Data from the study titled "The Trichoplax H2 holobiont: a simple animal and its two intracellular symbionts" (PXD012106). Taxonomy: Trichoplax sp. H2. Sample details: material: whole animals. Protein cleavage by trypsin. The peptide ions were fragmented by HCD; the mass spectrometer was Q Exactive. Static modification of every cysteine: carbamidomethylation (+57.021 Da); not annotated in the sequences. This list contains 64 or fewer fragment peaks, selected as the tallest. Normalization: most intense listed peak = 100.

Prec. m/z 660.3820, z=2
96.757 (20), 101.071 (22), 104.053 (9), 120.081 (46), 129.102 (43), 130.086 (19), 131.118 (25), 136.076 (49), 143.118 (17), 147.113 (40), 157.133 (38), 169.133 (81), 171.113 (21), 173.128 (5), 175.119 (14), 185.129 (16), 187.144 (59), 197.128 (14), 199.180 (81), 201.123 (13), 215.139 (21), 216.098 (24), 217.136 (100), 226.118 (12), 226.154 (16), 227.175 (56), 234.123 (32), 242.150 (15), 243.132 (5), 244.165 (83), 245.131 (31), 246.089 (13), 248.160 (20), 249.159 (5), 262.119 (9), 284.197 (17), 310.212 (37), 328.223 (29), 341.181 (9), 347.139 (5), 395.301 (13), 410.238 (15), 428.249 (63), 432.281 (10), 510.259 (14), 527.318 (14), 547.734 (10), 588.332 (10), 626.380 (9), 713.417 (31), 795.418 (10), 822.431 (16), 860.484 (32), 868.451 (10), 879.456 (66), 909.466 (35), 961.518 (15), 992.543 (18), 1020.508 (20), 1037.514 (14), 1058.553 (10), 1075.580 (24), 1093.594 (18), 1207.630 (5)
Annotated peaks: 129.102 (y1-H2O), 130.086 (y1-NH3), 136.076 (immonium Y), 147.113 (y1), 199.180 (a2), 216.098 (int. ASG), 226.154 (y2-H2O), 227.175 (b2), 244.165 (y2), 310.212 (b3-H2O), 328.223 (b3), 588.332 (y6), 822.431 (y8), 879.456 (y9), 992.543 (y10), 1075.580 (y11-H2O), 1093.594 (y11)
Ranking:
1. LLTIGYASGSIPK, probability 0.99
PTMs: none
Chemical formula: C61H102N14O18
Calculated monoisotopic mass: 1318.7497 Da
Precursor error: -0.2 ppm
Intensity explained: 38%
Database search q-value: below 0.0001
Protein match: Enoyl reductase (ER) domain-containing protein (TRIADDRAFT_52177, B3RLZ4)
Position in protein: 263-275
Neutral mass: 1318.749 Da
Further peaks fit a co-eluting peptide: LGLQNDTFALTK, charge 2, m/z 660.86; its peaks: 171.113 (b2), 248.160 (y2), 284.197 (b3), 432.281 (y4), 795.418 (y7), 909.466 (y8), 1207.630 (y11)